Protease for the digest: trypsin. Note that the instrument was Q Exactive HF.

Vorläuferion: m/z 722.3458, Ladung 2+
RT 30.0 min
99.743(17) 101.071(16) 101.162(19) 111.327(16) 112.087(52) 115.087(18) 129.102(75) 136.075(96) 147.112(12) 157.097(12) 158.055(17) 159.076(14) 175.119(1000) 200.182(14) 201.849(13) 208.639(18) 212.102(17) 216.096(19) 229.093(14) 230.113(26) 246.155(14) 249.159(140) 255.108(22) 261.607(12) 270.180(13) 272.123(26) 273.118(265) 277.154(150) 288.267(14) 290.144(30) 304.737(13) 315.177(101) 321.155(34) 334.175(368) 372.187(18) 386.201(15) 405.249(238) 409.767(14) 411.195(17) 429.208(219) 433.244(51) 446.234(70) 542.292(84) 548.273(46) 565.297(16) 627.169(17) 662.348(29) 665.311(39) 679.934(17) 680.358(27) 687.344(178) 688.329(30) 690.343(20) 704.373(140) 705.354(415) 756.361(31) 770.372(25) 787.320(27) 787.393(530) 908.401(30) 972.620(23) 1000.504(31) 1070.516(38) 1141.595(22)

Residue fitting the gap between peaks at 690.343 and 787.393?
The interval measures 97.050 and matches proline (P), residue mass 97.053.

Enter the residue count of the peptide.
It contains 15 residues.

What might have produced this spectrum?
SAGGGNNVPLSDEAR - 98%

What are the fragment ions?
175.12: y1, 246.16: y2, 690.34: y6, 787.39: y7, 1000.50: y9, 159.08: b2, 216.10: b3, 273.12: b4, 770.37: y7-NH3, 255.11: b4-H2O, 229.09: internal GGN, 112.09: immonium R-NH3

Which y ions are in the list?
y1, y2, y6, y7 and y9.

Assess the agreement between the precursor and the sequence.
Expected m/z 722.3448; deviation +1.4 ppm.